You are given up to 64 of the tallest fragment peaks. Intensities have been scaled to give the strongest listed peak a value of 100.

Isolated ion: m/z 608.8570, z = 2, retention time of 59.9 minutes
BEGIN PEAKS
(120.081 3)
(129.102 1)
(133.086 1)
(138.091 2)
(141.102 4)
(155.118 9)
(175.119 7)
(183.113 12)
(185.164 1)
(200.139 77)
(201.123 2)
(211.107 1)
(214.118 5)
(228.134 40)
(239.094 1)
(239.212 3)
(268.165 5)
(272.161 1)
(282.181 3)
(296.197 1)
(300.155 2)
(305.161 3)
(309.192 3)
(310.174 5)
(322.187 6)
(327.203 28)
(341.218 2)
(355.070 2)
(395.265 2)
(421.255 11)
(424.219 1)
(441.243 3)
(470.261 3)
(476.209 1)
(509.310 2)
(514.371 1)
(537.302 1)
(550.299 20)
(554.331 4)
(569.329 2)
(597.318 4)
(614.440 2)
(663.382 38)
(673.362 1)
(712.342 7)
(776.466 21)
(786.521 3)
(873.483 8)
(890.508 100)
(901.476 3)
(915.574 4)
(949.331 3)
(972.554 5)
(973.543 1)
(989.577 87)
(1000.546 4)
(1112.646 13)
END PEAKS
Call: NLVNLLEVFR
Confidence: likely
Also possible: NLVNLIEVFR, long shot
The sequence fits with Ile and with Leu.
Measured neutral mass: 1215.699 Da
Fragment annotation, taking the likeliest candidate: imm F = 120.08, y1 = 175.12, a2 = 200.14, b2-NH3 = 211.11, VN internal = 214.12, b2 = 228.13, y2-NH3 = 305.16, b3-H2O = 309.19, b3-NH3 = 310.17, y2 = 322.19, b3 = 327.20, NLL internal = 341.22, y3 = 421.26, b4-NH3 = 424.22, b4 = 441.24, NLLE internal = 470.26, b5-NH3 = 537.30, y4 = 550.30, b5 = 554.33, y5 = 663.38, y6 = 776.47, y7-NH3 = 873.48, y7 = 890.51, y8-NH3 = 972.55, y8 = 989.58

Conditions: The origin of the sample is Homo sapiens. Fragmentation was done with HCD.